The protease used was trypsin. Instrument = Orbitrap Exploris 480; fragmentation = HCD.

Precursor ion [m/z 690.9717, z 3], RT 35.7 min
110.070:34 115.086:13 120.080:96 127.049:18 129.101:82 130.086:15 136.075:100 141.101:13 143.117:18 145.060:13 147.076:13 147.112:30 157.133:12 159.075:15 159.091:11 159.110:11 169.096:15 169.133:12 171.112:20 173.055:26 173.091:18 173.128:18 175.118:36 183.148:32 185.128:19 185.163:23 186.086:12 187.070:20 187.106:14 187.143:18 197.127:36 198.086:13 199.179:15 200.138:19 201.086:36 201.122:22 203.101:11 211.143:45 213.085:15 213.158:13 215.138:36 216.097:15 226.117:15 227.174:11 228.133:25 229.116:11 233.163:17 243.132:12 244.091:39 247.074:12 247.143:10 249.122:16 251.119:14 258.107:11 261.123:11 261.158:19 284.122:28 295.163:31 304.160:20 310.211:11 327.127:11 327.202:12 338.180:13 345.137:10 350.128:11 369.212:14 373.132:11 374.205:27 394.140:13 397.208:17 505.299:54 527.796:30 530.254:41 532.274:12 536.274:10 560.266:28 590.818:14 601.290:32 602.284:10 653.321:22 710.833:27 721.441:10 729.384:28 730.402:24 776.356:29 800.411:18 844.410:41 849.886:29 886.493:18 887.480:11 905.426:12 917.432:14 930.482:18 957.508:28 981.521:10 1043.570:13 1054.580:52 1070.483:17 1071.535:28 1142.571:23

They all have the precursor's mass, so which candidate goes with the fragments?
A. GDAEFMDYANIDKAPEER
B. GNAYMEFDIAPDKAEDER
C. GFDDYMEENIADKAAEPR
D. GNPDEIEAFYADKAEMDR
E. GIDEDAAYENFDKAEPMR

Answer: A, GDAEFMDYANIDKAPEER. b and y ions matched in the spectrum: 16 for A, 2 for B, 1 for C, 1 for D and 2 for E.

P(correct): 0.99
Peak annotations: 175.118 y1+; 304.160 y2+; 530.254 y4+; 601.290 y5+; 729.384 y6+; 844.410 y7+; 1071.535 y9+; 536.274 y9++; 1142.571 y10+; 653.321 y11++; 710.833 y12++; 776.356 y13++; 849.886 y14++; 173.055 b2+; 244.091 b3+; 373.132 b4+; 145.060 a2+; 216.097 a3+; 345.137 a4+; 394.140 FMD internal; 120.080 immonium F; 136.075 immonium Y